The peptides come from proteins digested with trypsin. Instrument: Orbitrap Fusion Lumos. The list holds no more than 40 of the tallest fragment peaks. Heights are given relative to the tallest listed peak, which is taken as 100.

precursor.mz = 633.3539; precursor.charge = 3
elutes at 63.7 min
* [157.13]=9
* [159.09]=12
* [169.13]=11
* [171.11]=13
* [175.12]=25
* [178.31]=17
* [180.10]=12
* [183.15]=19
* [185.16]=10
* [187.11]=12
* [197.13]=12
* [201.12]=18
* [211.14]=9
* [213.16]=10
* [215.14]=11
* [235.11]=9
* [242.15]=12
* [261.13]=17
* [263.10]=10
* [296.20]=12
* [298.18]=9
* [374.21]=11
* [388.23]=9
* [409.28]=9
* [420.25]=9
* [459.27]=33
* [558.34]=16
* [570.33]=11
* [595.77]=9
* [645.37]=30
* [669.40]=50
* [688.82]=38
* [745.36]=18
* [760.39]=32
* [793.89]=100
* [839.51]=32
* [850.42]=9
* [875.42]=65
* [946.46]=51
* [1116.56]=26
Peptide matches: {"LM(ox)LPVVIGLADDSVANVR": "99%"}
Modified residues: oxidation on M2
Formula: C83H144N22O26S
Mass error: +2.9 ppm
Intensity explained: 62%
Precursor neutral mass: 1897.040 Da
Fragment annotation: 175.12 y1, 388.23 y3, 459.27 y4, 558.34 y5, 645.37 y6, 760.39 y7, 875.42 y8, 946.46 y9, 1116.56 y11, 261.13 b2, 374.21 b3, 570.33 b5, 669.40 b6, 839.51 b8, 197.13 b2-CH4SO, 171.11 int. IG, 183.15 int. LP-CO, 185.16 int. VI-CO, 187.11 int. SV, 211.14 int. LP, 213.16 int. VI, 242.15 int. GLA, 296.20 int. PVV